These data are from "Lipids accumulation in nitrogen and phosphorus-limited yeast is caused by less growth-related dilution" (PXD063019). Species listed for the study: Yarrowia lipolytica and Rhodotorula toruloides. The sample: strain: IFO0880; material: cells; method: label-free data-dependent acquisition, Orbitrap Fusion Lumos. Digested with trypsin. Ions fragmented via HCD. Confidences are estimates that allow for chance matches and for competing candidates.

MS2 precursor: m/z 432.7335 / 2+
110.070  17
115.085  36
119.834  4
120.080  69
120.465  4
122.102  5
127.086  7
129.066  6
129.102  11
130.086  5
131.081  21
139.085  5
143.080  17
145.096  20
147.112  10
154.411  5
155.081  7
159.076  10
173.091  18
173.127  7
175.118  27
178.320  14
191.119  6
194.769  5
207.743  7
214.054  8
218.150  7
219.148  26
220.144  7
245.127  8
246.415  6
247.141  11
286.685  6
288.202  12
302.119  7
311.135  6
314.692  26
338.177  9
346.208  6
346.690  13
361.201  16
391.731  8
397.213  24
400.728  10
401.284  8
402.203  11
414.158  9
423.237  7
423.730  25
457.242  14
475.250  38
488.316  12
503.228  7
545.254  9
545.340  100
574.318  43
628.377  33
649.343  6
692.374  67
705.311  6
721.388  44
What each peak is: 175.12 [y1], 288.20 [y2], 401.28 [y3], 488.32 [y4], 545.34 [y5], 692.37 [y6], 346.69 [y6^2], 397.21 [y7^2], 173.09 [b2], 628.38 [y6-CH4SO], 314.69 [y6-CH4SO^2], 338.18 [y6-NH3^2], 155.08 [b2-H2O], 302.12 [b3-H2O], 145.10 [a2], 423.73 [precursor-H2O^2]
Putative peptide: ATM(+15.99)GSIIR
Chance of being right: 0.99
Modifications: oxidation on M3
Mass error: -1.2 ppm
Intensity explained: 41%
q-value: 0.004
Neutral mass: 863.452 Da
Likely co-fragmented peptide: AAFVEQAK [z=2] - 143.08 [b2], 147.11 [y1], 218.15 [y2], 346.21 [y3], 475.25 [y4], 574.32 [y5], 721.39 [y6]